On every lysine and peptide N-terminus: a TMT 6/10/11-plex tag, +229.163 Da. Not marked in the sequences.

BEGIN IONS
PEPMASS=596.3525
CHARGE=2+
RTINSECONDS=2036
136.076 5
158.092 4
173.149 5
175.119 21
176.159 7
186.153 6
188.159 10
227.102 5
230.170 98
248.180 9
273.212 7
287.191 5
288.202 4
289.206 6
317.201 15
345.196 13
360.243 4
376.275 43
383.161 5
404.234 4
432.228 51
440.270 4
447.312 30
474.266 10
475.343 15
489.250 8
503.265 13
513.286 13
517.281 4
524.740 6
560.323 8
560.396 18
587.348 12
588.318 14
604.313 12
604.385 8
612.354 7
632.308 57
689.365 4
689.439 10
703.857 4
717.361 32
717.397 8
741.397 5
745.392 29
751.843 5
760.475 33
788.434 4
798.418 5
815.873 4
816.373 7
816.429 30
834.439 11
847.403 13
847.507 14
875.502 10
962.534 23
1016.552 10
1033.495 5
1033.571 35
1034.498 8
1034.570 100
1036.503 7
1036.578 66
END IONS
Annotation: 376.275 y1 +K; 475.343 y2 +V; 604.385 y3 +E; 760.475 y5 +GV; 847.507 y6 +S; 345.196 b1 +D; 432.228 b2 +S; 489.250 b3 +G; 588.318 b4 +V; 717.361 b5 +E; 816.429 b6 +V; 798.418 b6-18; 317.201 a1; 404.234 a2; 560.323 a4; 689.365 a5; 788.434 a6; 587.348 precursor-18^2; 230.170 whole tag
Call: DSGVEVK
ID confidence: good, 95%
Chemical formula: C46[13C]8H92N10[15N]2O17; Calculated monoisotopic mass: 1190.6912 Da; Explained intensity: 39%; Order taken from the database: none

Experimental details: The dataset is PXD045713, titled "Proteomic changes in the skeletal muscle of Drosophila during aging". The sample originates from Drosophila melanogaster. The sample: run type: fraction series; strain: w1118; material: thorax (skeletal muscle), male; mixed conditions: age 1 week and 8 weeks; fraction: 3. Protease used: trypsin. Note that the data were acquired on Orbitrap Fusion with HCD fragmentation.